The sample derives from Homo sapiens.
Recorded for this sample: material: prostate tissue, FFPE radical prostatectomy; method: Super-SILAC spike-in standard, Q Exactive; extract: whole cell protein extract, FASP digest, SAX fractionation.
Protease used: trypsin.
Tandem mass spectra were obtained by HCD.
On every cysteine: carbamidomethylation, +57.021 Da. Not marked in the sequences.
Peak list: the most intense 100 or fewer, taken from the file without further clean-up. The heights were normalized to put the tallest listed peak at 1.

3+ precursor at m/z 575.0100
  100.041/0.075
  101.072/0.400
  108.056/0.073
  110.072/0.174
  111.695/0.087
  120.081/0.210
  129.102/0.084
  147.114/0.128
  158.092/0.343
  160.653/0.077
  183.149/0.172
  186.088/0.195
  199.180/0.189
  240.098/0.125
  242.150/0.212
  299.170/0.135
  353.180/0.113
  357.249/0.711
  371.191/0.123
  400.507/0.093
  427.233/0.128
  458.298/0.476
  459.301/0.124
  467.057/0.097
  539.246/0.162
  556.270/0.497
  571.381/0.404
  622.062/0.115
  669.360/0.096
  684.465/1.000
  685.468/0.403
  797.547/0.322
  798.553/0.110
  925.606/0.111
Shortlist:
- NALQELQQIIITPIK with an M+1 precursor, 90%
PTMs: none
Molecular formula: C78H136N20O23
Protein: Protein Smaug homolog 2 (SAMD4B, Q5PRF9)
Position in protein: 378-392
Organism: Homo sapiens
Order taken from the database: N1-A2, P13-I14
Labelled peaks:
y1	147.114
y3	357.249
y4	458.298
y5	571.381
y6	684.465
y7	797.547
y8	925.606
b2	186.088
b3	299.170
b4	427.233
b5	556.270
b6	669.360
y1-H2O	129.102
b5-NH3	539.246
a2	158.092
LQ internal	242.150
LQE-H2O internal	353.180
LQE internal	371.191
imm. Q	101.072
y4 isotope	459.301
y6 isotope	685.468
y7 isotope	798.553